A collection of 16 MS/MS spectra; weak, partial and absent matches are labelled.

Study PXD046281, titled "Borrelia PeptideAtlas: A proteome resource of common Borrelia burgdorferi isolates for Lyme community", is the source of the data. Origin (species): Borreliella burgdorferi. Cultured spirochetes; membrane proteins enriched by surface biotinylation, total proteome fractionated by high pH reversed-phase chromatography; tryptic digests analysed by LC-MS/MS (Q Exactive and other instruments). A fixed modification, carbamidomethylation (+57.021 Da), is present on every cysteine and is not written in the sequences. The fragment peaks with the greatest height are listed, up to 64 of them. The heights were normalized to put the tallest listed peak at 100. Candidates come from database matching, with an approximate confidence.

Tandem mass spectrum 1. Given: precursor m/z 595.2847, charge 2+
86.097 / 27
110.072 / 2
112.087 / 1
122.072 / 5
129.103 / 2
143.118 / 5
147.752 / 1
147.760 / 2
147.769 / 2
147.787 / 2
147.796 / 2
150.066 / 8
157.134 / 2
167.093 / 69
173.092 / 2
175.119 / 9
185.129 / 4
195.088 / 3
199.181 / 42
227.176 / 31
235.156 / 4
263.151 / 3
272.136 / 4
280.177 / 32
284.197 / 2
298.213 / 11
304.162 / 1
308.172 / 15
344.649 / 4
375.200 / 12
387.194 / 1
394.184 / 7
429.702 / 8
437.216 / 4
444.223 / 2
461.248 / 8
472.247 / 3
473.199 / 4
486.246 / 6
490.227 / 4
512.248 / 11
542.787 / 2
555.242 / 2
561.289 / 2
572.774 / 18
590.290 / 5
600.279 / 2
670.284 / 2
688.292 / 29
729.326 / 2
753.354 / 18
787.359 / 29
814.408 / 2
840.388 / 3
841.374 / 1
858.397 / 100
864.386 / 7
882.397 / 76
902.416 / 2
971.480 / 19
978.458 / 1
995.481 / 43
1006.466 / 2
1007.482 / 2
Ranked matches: not identified

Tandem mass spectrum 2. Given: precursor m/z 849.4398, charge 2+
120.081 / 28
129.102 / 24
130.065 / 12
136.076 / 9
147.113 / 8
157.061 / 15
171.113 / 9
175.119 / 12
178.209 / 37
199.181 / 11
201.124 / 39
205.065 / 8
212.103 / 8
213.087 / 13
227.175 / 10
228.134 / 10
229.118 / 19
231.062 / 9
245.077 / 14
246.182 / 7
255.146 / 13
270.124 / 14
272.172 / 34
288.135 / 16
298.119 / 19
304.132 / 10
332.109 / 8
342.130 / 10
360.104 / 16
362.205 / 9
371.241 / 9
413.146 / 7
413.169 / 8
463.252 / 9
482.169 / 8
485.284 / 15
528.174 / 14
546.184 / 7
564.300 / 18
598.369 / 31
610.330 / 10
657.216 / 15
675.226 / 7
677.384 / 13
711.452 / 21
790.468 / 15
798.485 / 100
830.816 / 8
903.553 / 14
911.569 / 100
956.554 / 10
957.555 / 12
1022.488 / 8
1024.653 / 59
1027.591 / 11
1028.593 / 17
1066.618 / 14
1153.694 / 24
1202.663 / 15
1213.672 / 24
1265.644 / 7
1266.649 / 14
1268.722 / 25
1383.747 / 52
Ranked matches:
#1 (pyro)-EW(ox)DDELLSILNVPR with an M+1 precursor (prob. 90%)
Theoretical neutral mass: 1695.8468 Da
Assigned peaks: 175.12 is y1 +R; 272.17 is y2 +P; 371.24 is y3 +V; 485.28 is y4 +N; 598.37 is y5 +L; 711.45 is y6 +I; 798.49 is y7 +S; 911.57 is y8 +L; 1024.65 is y9 +L; 1153.69 is y10 +E; 1268.72 is y11 +D; 1383.75 is y12 +D; 255.15 is y2-NH3; 199.18 is LL-CO internal; 201.12 is LS internal; 227.18 is LL internal; 228.13 is LN internal; 231.06 is DD internal; 245.08 is DE internal; 360.10 is DDE internal

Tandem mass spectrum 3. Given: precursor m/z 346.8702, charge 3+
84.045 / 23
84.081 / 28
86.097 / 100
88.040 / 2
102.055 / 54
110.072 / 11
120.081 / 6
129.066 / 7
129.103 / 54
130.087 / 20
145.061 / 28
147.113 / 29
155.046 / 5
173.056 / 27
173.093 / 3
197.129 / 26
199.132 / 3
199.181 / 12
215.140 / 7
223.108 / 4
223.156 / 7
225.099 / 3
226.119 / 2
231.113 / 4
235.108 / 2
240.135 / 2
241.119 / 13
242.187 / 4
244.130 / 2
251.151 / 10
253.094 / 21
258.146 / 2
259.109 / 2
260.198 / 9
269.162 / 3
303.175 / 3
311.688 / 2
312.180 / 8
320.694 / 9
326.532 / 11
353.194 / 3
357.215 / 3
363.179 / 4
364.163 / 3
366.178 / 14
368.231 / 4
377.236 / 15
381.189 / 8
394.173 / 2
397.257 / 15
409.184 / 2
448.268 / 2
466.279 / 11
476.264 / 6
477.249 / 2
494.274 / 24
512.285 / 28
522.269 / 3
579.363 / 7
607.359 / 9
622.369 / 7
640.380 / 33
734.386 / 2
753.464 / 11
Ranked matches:
#1 (ac)-EILKDHIK with an M+1 precursor (prob. 90%)
Theoretical neutral mass: 1036.5917 Da
Assigned peaks: 147.11 is y1 +K; 260.20 is y2 +I; 397.26 is y3 +H; 199.13 is y3 2+; 512.29 is y4 +D; 640.38 is y5 +K; 320.69 is y5 2+; 753.46 is y6 +L; 377.24 is y6 2+; 129.10 is y1-H2O; 130.09 is y1-NH3; 242.19 is y2-H2O; 494.27 is y4-H2O; 622.37 is y5-H2O; 311.69 is y5-H2O 2+; 368.23 is y6-H2O 2+; 223.16 is HI-CO internal; 225.10 is DH-CO internal; 244.13 is KD internal; 251.15 is HI internal; 253.09 is DH internal; 357.22 is LKD internal; 366.18 is DHI internal; 381.19 is KDH internal; 84.05 is immonium E-H2O; 84.08 is immonium K-NH3; 86.10 is immonium L/I; 88.04 is immonium D; 102.06 is immonium E; 110.07 is immonium H

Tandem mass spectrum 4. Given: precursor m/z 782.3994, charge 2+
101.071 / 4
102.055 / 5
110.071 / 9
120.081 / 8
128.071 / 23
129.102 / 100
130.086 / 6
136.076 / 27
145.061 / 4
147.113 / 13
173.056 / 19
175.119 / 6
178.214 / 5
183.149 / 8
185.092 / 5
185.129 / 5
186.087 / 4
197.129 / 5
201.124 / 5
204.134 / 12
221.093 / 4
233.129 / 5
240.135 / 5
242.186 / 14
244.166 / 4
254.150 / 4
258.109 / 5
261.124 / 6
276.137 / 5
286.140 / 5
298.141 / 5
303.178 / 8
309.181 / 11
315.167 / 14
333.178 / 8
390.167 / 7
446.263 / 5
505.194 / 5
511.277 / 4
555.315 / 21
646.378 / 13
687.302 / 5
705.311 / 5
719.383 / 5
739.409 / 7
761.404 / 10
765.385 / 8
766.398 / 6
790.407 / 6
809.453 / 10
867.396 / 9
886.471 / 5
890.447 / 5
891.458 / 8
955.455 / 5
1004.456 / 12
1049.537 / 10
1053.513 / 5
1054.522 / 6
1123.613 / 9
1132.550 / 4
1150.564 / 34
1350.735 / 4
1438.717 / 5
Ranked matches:
#1 (ac)-ELKPYEN(deam)SLIEGK with an M+1 precursor (prob. 99%)
Theoretical neutral mass: 1561.7876 Da
Assigned peaks: 147.11 is y1 +K; 204.13 is y2 +G; 333.18 is y3 +E; 446.26 is y4 +I; 646.38 is y6 +SL; 761.40 is y7 +N(deam); 890.45 is y8 +E; 1053.51 is y9 +Y; 1150.56 is y10 +P; 1004.46 is b8; 129.10 is y1-H2O; 130.09 is y1-NH3; 315.17 is y3-H2O; 1132.55 is y10-H2O; 390.17 is PYE internal; 505.19 is PYEN(deam) internal; 705.31 is PYEN(deam)SL internal; 102.06 is immonium E; 136.08 is immonium Y; 891.46 is y8 M+1; 1054.52 is y9 M+1

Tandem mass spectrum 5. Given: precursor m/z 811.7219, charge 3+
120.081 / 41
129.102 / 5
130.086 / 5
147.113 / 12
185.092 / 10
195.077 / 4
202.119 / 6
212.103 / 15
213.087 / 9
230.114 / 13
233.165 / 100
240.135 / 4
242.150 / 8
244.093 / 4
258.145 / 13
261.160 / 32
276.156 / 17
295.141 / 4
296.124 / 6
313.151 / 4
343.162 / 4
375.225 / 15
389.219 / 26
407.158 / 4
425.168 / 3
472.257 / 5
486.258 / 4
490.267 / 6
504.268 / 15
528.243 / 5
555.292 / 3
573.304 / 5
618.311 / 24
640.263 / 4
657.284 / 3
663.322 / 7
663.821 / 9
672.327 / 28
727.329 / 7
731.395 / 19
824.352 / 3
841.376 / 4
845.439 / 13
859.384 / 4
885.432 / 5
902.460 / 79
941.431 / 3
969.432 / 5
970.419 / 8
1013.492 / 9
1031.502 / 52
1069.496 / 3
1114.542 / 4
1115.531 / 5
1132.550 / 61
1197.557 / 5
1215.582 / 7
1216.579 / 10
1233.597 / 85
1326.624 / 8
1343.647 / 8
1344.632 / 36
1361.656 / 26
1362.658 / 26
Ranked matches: not identified

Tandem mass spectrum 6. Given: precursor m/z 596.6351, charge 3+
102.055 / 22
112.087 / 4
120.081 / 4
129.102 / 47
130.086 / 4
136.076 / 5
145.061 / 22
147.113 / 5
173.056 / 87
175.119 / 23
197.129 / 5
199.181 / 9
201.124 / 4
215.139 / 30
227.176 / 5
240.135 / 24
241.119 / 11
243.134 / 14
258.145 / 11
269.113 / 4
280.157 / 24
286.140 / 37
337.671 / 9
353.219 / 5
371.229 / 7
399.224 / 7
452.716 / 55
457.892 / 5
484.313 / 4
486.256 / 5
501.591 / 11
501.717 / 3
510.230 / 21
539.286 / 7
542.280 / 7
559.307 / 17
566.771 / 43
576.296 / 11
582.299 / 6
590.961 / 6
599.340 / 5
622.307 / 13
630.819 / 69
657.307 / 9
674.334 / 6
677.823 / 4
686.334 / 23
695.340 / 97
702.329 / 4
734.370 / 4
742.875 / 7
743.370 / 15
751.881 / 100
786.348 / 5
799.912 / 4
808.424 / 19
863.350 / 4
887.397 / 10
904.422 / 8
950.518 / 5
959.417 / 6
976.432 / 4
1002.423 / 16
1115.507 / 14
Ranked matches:
#1 (ac)-EILEKLDTEDNNRR with an M+1 precursor (prob. 99%)
Theoretical neutral mass: 1785.8857 Da
Assigned peaks: 175.12 is y1 +R; 559.31 is y4 +NNR; 280.16 is y4 2+; 674.33 is y5 +D; 337.67 is y5 2+; 904.42 is y7 +TE; 452.72 is y7 2+; 510.23 is y8 2+ +D; 566.77 is y9 2+ +L; 630.82 is y10 2+ +K; 695.34 is y11 2+ +E; 751.88 is y12 2+ +L; 501.59 is y12 3+; 808.42 is y13 2+ +I; 539.29 is y13 3+; 542.28 is y4-NH3; 657.31 is y5-NH3; 786.35 is y6-NH3; 887.40 is y7-NH3; 1002.42 is y8-NH3; 501.72 is y8-NH3 2+; 1115.51 is y9-NH3; 622.31 is y10-NH3 2+; 686.33 is y11-H2O 2+; 742.88 is y12-H2O 2+; 743.37 is y12-NH3 2+; 799.91 is y13-NH3 2+; 199.18 is IL-CO internal; 215.14 is LE-CO internal; 227.18 is IL internal; 240.14 is EK-H2O internal; 243.13 is LE internal; 258.15 is EK internal; 353.22 is LEK-H2O internal; 371.23 is LEK internal; 484.31 is ILEK internal; 486.26 is EKLD internal; 102.06 is immonium E; 112.09 is immonium R-NH3

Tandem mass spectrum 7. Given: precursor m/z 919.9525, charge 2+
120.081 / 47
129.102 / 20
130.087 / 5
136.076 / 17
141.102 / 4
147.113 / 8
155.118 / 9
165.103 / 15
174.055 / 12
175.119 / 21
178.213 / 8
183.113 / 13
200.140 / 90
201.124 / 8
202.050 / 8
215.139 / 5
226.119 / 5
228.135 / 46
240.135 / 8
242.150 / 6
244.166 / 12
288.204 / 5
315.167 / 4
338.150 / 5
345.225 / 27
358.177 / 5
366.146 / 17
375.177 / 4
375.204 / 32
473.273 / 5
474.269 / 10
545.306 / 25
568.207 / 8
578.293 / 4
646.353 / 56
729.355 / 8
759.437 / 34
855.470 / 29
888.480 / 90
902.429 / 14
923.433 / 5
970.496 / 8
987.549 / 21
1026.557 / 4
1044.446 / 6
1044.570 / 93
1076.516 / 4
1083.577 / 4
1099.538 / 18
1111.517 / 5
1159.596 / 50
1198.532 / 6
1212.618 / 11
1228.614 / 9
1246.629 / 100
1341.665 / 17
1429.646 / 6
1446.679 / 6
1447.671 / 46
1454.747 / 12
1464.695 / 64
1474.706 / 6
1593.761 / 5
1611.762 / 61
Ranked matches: no reliable match

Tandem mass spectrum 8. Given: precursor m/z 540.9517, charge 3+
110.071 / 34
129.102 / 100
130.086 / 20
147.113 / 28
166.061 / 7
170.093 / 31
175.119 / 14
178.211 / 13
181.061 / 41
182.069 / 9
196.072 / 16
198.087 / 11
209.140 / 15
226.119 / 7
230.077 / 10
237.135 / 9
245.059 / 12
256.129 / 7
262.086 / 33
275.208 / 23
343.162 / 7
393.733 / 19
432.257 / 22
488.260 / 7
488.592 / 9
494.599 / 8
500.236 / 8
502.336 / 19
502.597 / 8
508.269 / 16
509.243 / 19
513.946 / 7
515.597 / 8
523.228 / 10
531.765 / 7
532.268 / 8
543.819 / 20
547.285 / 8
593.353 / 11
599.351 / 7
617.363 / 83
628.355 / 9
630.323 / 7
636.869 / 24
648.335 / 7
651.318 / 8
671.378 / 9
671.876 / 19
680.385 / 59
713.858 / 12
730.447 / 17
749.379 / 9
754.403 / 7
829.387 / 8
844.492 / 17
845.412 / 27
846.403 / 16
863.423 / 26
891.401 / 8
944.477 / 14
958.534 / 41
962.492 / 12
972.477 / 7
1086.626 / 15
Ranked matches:
#1 NM(ox)SSVKNNIDNIKK (prob. 99%)
Theoretical neutral mass: 1619.8301 Da
Assigned peaks: 147.11 is y1 +K; 275.21 is y2 +K; 502.34 is y4 +NI; 617.36 is y5 +D; 730.45 is y6 +I; 844.49 is y7 +N; 958.53 is y8 +N; 1086.63 is y9 +K; 543.82 is y9 2+; 593.35 is y10 2+ +V; 636.87 is y11 2+ +S; 680.39 is y12 2+ +S; 262.09 is b2 +NM(ox); 891.40 is b8; 129.10 is y1-H2O; 130.09 is y1-NH3; 599.35 is y5-H2O; 628.36 is y11-NH3 2+; 671.38 is y12-H2O 2+; 671.88 is y12-NH3 2+; 198.09 is b2-CH4SO; 245.06 is b2-NH3; 230.08 is DN internal; 343.16 is NID internal

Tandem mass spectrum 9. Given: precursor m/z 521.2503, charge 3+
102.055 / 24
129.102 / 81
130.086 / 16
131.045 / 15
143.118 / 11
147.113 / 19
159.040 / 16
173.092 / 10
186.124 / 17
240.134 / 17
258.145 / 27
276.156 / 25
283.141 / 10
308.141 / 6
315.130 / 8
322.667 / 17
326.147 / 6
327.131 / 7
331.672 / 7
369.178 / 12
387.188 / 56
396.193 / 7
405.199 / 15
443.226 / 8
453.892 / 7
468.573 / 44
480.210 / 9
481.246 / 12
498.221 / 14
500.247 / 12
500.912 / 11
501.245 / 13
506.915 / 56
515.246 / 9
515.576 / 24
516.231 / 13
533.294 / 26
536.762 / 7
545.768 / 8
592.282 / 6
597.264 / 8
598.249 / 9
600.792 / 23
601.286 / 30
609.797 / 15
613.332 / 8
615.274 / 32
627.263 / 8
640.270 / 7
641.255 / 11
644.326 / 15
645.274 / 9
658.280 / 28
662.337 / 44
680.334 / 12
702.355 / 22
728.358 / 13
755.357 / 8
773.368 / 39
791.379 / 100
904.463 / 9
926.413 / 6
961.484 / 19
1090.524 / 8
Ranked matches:
#1 (ac)-DGKQEGIEEKEEK with an M+1 precursor (prob. 98%)
Theoretical neutral mass: 1559.7315 Da
Assigned peaks: 147.11 is y1 +K; 276.16 is y2 +E; 405.20 is y3 +E; 533.29 is y4 +K; 662.34 is y5 +E; 331.67 is y5 2+; 791.38 is y6 +E; 396.19 is y6 2+; 904.46 is y7 +I; 961.48 is y8 +G; 481.25 is y8 2+; 1090.52 is y9 +E; 545.77 is y9 2+; 609.80 is y10 2+ +Q; 702.36 is y12 2+ +GK; 468.57 is y12 3+; 129.10 is y1-H2O; 130.09 is y1-NH3; 258.15 is y2-H2O; 387.19 is y3-H2O; 644.33 is y5-H2O; 322.67 is y5-H2O 2+; 773.37 is y6-H2O; 536.76 is y9-H2O 2+; 600.79 is y10-H2O 2+; 601.29 is y10-NH3 2+; 515.25 is prec-NH3 3+; 186.12 is GK internal; 315.13 is QEG internal; 443.23 is GKQE internal; 516.23 is EEKE internal; 102.06 is immonium E; 515.58 is prec-NH3 3+ M+1

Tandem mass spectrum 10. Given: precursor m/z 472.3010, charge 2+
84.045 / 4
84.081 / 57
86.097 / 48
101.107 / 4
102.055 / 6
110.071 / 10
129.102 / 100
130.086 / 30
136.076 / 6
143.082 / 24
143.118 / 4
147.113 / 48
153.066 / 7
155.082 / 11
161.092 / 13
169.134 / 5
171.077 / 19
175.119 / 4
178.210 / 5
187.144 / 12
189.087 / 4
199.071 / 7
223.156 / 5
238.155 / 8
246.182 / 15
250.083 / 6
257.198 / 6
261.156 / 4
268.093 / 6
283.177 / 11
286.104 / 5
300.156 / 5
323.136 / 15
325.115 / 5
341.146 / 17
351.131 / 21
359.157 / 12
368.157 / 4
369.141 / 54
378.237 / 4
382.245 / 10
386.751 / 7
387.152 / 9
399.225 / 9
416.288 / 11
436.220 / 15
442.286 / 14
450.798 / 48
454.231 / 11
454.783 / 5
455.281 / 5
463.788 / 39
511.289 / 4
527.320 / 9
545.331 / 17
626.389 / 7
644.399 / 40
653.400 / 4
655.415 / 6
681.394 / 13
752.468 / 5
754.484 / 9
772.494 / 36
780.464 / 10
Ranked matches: no confident match

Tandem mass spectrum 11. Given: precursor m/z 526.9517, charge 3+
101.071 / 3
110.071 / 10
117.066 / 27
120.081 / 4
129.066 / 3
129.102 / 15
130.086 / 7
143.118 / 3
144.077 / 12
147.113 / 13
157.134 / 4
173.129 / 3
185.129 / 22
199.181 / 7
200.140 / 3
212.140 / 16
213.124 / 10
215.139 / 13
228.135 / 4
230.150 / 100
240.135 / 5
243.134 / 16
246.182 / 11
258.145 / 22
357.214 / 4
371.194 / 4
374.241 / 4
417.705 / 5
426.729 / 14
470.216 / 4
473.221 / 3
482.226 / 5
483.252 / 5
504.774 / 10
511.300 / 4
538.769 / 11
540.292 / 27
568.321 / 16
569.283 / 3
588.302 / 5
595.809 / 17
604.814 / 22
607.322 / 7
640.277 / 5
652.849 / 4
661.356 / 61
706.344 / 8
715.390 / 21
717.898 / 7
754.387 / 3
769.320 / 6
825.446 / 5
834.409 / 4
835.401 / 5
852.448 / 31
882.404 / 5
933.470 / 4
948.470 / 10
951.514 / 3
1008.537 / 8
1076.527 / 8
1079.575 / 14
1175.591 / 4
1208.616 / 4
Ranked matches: no peptide assigned

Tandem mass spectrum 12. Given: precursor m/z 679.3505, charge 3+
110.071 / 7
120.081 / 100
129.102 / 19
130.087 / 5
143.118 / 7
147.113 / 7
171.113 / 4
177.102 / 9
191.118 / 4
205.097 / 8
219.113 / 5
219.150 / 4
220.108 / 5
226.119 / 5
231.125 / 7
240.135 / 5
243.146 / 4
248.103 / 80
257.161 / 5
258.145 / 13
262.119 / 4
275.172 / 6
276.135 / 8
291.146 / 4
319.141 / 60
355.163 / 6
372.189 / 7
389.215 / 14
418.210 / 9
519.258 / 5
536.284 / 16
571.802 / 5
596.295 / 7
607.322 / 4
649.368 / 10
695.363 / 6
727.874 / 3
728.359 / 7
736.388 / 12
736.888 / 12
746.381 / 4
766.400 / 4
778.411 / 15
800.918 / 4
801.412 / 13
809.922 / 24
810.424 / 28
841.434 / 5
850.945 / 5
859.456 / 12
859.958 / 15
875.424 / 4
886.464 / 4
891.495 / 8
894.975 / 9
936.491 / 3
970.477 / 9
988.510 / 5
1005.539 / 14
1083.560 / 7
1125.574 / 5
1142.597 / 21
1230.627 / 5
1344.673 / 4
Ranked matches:
#1 (ac)-GFAVFSNKHNIEIFNQK with an M+1 precursor (prob. 98%)
Theoretical neutral mass: 2034.0323 Da
Assigned peaks: 147.11 is y1 +K; 275.17 is y2 +Q; 389.22 is y3 +N; 536.28 is y4 +F; 649.37 is y5 +I; 778.41 is y6 +E; 891.50 is y7 +I; 1005.54 is y8 +N; 1142.60 is y9 +H; 571.80 is y9 2+; 736.39 is y12 2+ +SNK; 809.92 is y13 2+ +F; 859.46 is y14 2+ +V; 894.98 is y15 2+ +A; 129.10 is y1-H2O; 130.09 is y1-NH3; 257.16 is y2-H2O; 258.15 is y2-NH3; 372.19 is y3-NH3; 519.26 is y4-NH3; 988.51 is y8-NH3; 1125.57 is y9-NH3; 727.87 is y12-NH3 2+; 800.92 is y13-H2O 2+; 801.41 is y13-NH3 2+; 850.95 is y14-NH3 2+; 886.46 is y15-NH3 2+; 219.11 is a2; 143.12 is AV-CO internal; 171.11 is AV internal; 243.15 is NK internal; 262.12 is FN internal; 110.07 is immonium H; 120.08 is immonium F; 736.89 is y12 2+ M+1; 810.42 is y13 2+ M+1; 859.96 is y14 2+ M+1

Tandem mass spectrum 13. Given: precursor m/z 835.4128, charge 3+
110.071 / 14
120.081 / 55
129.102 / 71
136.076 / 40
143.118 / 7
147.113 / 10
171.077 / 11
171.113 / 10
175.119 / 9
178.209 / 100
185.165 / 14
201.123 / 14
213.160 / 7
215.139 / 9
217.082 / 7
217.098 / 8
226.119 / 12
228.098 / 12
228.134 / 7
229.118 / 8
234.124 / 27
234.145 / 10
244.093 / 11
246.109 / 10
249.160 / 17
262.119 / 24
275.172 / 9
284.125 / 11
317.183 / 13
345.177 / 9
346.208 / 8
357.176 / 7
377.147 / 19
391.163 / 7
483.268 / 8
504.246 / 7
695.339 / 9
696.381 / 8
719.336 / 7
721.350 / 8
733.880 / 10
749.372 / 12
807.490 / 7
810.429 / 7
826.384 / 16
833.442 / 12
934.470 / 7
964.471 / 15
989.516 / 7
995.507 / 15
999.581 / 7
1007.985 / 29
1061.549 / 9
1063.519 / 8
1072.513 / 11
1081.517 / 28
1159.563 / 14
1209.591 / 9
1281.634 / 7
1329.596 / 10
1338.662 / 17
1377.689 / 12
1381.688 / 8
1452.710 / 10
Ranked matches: unidentified

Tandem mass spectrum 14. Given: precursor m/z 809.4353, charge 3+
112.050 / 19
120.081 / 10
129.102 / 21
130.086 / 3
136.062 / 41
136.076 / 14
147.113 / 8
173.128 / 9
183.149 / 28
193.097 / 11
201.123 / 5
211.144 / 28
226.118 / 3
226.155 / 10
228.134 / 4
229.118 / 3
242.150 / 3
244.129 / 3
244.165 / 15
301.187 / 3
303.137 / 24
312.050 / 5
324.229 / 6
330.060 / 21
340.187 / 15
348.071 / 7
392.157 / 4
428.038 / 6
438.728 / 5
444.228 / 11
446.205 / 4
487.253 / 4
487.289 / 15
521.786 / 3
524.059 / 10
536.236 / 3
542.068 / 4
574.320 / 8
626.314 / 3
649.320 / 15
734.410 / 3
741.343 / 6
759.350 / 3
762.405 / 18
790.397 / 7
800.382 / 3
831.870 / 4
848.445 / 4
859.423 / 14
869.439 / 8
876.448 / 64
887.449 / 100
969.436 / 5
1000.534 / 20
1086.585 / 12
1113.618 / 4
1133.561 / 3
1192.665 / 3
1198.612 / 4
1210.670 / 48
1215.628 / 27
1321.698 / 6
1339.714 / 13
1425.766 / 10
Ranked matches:
#1 KYEDLINPIEPIIPSESPKN(deam)K with an M+1 precursor (prob. 99%)
Theoretical neutral mass: 2424.2788 Da
Assigned peaks: 147.11 is y1 +K; 487.29 is y4 +PKN(deam); 574.32 is y5 +S; 790.40 is y7 +SE; 887.45 is y8 +P; 444.23 is y8 2+; 1000.53 is y9 +I; 1113.62 is y10 +I; 1210.67 is y11 +P; 1339.71 is y12 +E; 536.24 is b4; 649.32 is b5 +L; 762.41 is b6 +I; 876.45 is b7 +N; 438.73 is b7 2+; 487.25 is b8 2+ +P; 1086.59 is b9 +I; 1215.63 is b10 +E; 1425.77 is b12 +PI; 129.10 is y1-H2O; 130.09 is y1-NH3; 244.13 is y2-H2O; 869.44 is y8-H2O; 1192.67 is y11-H2O; 1321.70 is y12-H2O; 859.42 is b7-NH3; 1198.61 is b10-NH3; 734.41 is a6; 848.45 is a7; 183.15 is PI-CO internal; 201.12 is DL-CO internal; 211.14 is PI internal; 226.16 is PK internal; 228.13 is IN internal; 229.12 is DL internal; 324.23 is PII internal; 340.19 is PIE internal; 626.31 is PSESPK internal; 136.08 is immonium Y

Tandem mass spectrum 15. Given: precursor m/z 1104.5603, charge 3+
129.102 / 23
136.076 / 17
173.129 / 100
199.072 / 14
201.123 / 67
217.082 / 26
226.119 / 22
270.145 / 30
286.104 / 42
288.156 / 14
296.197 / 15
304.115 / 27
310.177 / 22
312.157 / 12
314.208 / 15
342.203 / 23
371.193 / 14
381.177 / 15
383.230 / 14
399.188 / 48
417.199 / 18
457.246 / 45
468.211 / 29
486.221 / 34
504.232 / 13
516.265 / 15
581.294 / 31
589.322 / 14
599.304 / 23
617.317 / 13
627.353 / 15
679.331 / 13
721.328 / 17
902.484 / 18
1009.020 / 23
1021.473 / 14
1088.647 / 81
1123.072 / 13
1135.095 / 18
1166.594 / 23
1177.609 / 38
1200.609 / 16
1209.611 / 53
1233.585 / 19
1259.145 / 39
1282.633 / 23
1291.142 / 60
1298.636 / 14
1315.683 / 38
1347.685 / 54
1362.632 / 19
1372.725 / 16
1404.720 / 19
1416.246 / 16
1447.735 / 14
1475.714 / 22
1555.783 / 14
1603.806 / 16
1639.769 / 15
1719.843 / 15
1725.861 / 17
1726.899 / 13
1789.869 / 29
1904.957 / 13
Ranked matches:
#1 SISESILYSSIDLLADKLEESDKM(ox)AVFYK with an M+1 precursor (prob. 99%)
Theoretical neutral mass: 3309.6578 Da
Assigned peaks: 310.18 is y2 +YK; 457.25 is y3 +F; 627.35 is y5 +AV; 902.48 is y7 +KM(ox); 1233.59 is y10 +ESD; 1362.63 is y11 +E; 1475.71 is y12 +L; 1603.81 is y13 +K; 1789.87 is y15 +AD; 1209.61 is y21 2+; 1291.14 is y22 2+ +Y; 1347.69 is y23 2+ +L; 1447.74 is y25 2+ +SI; 1555.78 is y27 2+ +SE; 201.12 is b2 +SI; 288.16 is b3 +S; 417.20 is b4 +E; 504.23 is b5 +S; 617.32 is b6 +I; 129.10 is y1-H2O; 1298.64 is y11-CH4SO; 1725.86 is y15-CH4SO; 1177.61 is y21-CH4SO 2+; 1200.61 is y21-H2O 2+; 1259.15 is y22-CH4SO 2+; 1282.63 is y22-NH3 2+; 1315.68 is y23-CH4SO 2+; 270.15 is b3-H2O; 399.19 is b4-H2O; 486.22 is b5-H2O; 599.30 is b6-H2O; 173.13 is a2; 589.32 is a6; 199.07 is SE-H2O internal; 217.08 is SE internal; 286.10 is SES-H2O internal; 296.20 is SIL-H2O internal; 304.12 is SES internal; 314.21 is SIL internal; 342.20 is IDL internal; 136.08 is immonium Y

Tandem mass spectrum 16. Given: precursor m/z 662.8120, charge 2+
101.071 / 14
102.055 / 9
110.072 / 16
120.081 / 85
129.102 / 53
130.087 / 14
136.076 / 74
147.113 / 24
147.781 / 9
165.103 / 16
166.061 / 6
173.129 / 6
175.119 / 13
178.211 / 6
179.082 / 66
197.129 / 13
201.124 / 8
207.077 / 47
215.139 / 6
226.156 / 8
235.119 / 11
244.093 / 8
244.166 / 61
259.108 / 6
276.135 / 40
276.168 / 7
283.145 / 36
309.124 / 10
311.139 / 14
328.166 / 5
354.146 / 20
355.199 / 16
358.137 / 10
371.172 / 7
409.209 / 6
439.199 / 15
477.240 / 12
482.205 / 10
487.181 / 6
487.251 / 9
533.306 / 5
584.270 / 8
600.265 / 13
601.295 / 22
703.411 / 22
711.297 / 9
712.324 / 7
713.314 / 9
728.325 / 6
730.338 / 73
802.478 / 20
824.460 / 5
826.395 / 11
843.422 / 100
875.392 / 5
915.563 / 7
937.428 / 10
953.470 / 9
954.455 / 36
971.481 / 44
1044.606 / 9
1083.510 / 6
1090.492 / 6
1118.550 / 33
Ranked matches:
#1 (ac)-YFQLENNEPK with an M+1 precursor (prob. 90%)
Theoretical neutral mass: 1322.6143 Da
Assigned peaks: 147.11 is y1 +K; 244.17 is y2 +P; 487.25 is y4 +NE; 601.30 is y5 +N; 730.34 is y6 +E; 843.42 is y7 +L; 971.48 is y8 +Q; 1118.55 is y9 +F; 129.10 is y1-H2O; 130.09 is y1-NH3; 226.16 is y2-H2O; 355.20 is y3-H2O; 584.27 is y5-NH3; 712.32 is y6-H2O; 713.31 is y6-NH3; 826.40 is y7-NH3; 953.47 is y8-H2O; 954.46 is y8-NH3; 477.24 is y8-H2O 2+; 244.09 is EN internal; 276.14 is FQ internal; 358.14 is ENN internal; 487.18 is ENNE internal; 101.07 is immonium Q; 102.06 is immonium E; 120.08 is immonium F; 136.08 is immonium Y